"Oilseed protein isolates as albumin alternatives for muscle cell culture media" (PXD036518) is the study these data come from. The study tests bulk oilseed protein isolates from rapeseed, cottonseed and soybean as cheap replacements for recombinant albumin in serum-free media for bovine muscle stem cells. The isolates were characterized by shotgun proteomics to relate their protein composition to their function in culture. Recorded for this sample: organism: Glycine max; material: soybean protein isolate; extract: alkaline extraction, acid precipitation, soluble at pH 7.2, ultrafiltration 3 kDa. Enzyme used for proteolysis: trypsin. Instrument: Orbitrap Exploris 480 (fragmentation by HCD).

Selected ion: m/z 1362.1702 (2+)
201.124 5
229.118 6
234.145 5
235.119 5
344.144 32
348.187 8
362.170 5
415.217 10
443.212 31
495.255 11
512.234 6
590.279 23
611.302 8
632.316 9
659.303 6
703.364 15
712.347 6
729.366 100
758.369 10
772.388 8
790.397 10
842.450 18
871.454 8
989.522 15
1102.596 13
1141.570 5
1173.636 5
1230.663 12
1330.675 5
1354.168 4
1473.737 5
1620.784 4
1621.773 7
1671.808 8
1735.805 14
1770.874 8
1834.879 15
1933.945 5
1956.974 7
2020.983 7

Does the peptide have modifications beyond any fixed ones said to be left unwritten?
Yes, as follows: oxidation on M11.

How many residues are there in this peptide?
It contains 24 residues.

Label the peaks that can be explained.
234.145,y2 +SK
348.187,y3 +N
495.255,y4 +F
632.316,y5 +H
729.366,y6 +P
842.450,y7 +L
989.522,y8 +F
1102.596,y9 +L
1173.636,y10 +A
1230.663,y11 +G
1473.737,y13 +NE
1620.784,y14 +M(ox)
1735.805,y15 +D
1834.879,y16 +V
1933.945,y17 +V
2020.983,y18 +S
229.118,b2 +DL
344.144,b3 +D
443.212,b4 +V
590.279,b5 +F
703.364,b6 +L
790.397,b7 +S
712.347,y6-17
1671.808,y15-64
1770.874,y16-64
1956.974,y18-64
772.388,b7-18
871.454,b8-18
201.124,a2
415.217,a4
235.119,int PH
362.170,int DVF
1621.773,y14 13C

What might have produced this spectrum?
* DLDVFLSVVDM(ox)NEGALFLPHFNSK (firm)

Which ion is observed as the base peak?
Ion: y6. m/z: 729.366. Corresponds to the last 6 residues (PHFNSK), charge 1+.

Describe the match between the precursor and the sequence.
Computed m/z 1362.1729, giving -2.0 ppm error.